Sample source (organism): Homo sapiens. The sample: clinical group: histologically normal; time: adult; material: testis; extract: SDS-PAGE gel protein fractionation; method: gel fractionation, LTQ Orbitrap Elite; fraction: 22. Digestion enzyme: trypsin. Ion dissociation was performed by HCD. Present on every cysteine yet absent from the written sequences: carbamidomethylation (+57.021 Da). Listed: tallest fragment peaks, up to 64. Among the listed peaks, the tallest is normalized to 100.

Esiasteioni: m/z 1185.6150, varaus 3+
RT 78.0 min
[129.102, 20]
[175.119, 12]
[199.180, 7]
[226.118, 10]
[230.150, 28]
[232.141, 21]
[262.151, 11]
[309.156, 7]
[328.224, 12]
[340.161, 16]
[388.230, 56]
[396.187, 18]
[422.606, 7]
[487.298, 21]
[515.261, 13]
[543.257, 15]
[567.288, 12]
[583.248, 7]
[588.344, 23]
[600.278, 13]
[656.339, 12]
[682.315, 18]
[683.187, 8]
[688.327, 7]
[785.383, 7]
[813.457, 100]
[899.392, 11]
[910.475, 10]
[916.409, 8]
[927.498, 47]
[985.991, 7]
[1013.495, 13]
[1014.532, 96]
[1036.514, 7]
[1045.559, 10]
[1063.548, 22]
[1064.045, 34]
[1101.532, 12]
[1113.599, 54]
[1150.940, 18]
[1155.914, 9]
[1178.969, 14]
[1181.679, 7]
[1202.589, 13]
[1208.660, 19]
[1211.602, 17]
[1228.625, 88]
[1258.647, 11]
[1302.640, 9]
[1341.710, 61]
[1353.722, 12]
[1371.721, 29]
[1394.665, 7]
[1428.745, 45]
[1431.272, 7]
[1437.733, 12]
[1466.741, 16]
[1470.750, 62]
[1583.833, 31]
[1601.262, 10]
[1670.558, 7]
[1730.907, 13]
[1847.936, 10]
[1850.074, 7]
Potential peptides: {"LITKPQNLNDAYGPPSNFLEIDVSNPQTVGVGR at M+1": 0.90}
PTMs: none; Intensity explained: 77%; Cleavages seen: 18 of 32; Protein's organism: Homo sapiens; Precursor neutral mass: 3553.823 Da (M+1 peak); Order not shown by the fragments: L1-T3, K4-A11, P14-N17, P26-Q27, G30-V31
Peak assignments:
175.119  y1
232.141  y2
388.230  y4
487.298  y5
588.344  y6
813.457  y8
927.498  y9
1014.532  y10
1113.599  y11
1228.625  y12
1341.710  y13
1470.750  y14
1583.833  y15
1730.907  y16
1063.548  y20++
328.224  b3
1208.660  b11
1371.721  b12
1428.745  b13
985.991  b18++
910.475  y9-NH3
1211.602  y12-NH3
1353.722  b12-H2O
199.180  a2
226.118  int. PQ
230.150  int. TK
340.161  int. PQN
396.187  int. PPSN
543.257  int. PPSNF
567.288  int. PQNLN
656.339  int. PPSNFL
682.315  int. PQNLND
688.327  int. PSNFLE
1064.045  y20++ isotope